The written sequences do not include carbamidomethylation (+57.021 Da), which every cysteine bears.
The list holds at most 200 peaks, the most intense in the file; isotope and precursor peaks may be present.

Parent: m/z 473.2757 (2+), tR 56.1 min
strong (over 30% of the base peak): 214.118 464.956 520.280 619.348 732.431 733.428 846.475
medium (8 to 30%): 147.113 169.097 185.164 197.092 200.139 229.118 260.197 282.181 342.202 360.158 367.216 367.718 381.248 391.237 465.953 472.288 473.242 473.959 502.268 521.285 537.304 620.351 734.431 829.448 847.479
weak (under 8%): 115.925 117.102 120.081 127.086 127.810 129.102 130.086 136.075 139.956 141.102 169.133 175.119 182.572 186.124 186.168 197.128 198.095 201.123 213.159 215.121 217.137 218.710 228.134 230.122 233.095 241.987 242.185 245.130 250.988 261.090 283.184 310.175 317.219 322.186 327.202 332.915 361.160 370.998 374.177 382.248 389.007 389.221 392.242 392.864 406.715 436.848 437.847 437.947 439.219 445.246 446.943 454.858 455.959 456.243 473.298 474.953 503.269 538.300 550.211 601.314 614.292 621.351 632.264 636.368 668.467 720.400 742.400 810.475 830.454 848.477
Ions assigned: y_1 +K (147.11), y_2 +L (260.20), y_3 +M (391.24), y_4 +E (520.28), y_5 +V (619.35), y_5++ (310.18), y_6 +I (732.43), y_7 +N (846.48), b_2 +VN (214.12), b_3 +I (327.20), y_1-H2O (129.10), y_1-NH3 (130.09), y_2-H2O (242.19), y_4-H2O (502.27), y_7-NH3 (829.45), b_2-NH3 (197.09), b_5-H2O (537.30), a_2 (186.12), int(IV-CO) (185.16), int(NI-CO) (200.14), int(VE-CO) (201.12), int(IV) (213.16), int(ML-CO) (217.14), int(NI) (228.13), int(VE) (229.12), int(EM-CO) (233.10), int(ML) (245.13), int(EM) (261.09), int(IVE) (342.20), int(VEM) (360.16), int(EML) (374.18), int(NIVE) (456.24), int(IVEM) (473.24), int(IV-CO) iso1 (186.17), b_2-NH3 iso1 (198.10), b_2 iso1 (215.12), int(VE) iso1 (230.12), int(VEM) iso1 (361.16), y_3 iso1 (392.24), y_4-H2O iso1 (503.27), y_4 iso1 (521.29), y_5 iso1 (620.35), y_5 iso2 (621.35), y_6 iso1 (733.43), y_6 iso2 (734.43), y_7-NH3 iso1 (830.45), y_7 iso1 (847.48), y_7 iso2 (848.48)
Potential peptides:
- VNIVEMLK (prob. 99%)
Modifications: none
Monoisotopic mass: 944.5365 Da
Bond coverage: 7 of 7
Protein's organism: Homo sapiens
Neutral mass: 944.537 Da

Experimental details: The sample is from Homo sapiens. Fragmentation by HCD.